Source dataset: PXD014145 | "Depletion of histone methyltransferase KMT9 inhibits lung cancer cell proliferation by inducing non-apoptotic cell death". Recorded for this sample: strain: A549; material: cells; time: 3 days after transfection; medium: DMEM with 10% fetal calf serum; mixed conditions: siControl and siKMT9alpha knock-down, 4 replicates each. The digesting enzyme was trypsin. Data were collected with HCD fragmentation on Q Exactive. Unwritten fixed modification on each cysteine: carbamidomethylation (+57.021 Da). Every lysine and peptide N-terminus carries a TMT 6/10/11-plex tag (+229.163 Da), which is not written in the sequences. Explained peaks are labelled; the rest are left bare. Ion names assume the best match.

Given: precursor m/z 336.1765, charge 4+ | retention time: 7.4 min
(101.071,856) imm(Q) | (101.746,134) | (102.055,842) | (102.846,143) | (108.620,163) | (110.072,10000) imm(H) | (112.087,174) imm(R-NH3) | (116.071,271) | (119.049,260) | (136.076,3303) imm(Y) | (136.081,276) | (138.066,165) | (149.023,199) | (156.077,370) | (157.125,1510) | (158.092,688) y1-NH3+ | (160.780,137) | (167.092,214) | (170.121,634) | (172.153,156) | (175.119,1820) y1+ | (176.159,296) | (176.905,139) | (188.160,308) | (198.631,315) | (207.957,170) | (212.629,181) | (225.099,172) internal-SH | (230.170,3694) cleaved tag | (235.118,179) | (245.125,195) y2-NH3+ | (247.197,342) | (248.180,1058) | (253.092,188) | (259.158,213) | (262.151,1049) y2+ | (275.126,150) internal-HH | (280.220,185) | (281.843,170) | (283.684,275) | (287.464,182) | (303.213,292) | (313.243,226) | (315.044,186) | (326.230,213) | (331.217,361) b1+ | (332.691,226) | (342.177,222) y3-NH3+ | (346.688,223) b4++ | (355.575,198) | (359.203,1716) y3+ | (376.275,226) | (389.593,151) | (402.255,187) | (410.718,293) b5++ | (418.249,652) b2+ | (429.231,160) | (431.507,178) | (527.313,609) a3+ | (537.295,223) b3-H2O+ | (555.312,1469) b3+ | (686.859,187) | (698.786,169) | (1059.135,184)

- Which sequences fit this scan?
    TSHHQYPSR, 0.99

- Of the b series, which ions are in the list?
  b1, b2, b3, b4 and b5.